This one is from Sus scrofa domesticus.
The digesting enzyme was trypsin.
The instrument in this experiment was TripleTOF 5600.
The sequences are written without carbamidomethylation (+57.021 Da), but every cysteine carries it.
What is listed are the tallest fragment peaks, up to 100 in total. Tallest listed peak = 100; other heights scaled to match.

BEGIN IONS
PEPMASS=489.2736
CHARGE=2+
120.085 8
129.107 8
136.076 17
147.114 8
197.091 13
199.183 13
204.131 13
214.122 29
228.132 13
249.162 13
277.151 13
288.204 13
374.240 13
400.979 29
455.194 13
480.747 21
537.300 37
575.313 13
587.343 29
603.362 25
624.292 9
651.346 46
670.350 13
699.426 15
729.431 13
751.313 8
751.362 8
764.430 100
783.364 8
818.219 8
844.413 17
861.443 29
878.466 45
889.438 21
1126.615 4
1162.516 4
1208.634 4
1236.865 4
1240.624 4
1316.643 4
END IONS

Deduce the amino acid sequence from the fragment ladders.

The precursor at m/z 489.2736 with charge 2+ has a neutral mass of 976.533 Da.

y ladder as read from the C-terminus, with water plus a proton (19.018) as the base:
y1 147.114: +128.096 = K
y2 204.131: +57.017 = G
y4 374.240: +170.109 = a gap consistent with A + V, or G + L/I
y5 537.300: +163.060 = Y
y6 651.346: +114.046 = N
y7 764.430: +113.084 = L/I
y8 878.466: +114.036 = N
Taking the last y ion from MH+ leaves 99.07 = V

That gives VNLNY[170.109 Da]GK; these steps do not settle the rest. L stands for leucine or isoleucine, which have the same mass.

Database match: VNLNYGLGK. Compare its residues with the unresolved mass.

GL accounts for the 170.109 gap (calc. 170.106).
Whole peptide: calculated 976.534 Da, measured 976.533.

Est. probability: 0.99
Identified fragments:
* 136.08 = immonium Y
* 147.11 = y1
* 197.09 = b2-NH3
* 204.13 = y2
* 214.12 = b2
* 228.13 = int(NL)
* 374.24 = y4
* 537.30 = y5
* 651.35 = y6
* 764.43 = y7
* 861.44 = y8-NH3
* 878.47 = y8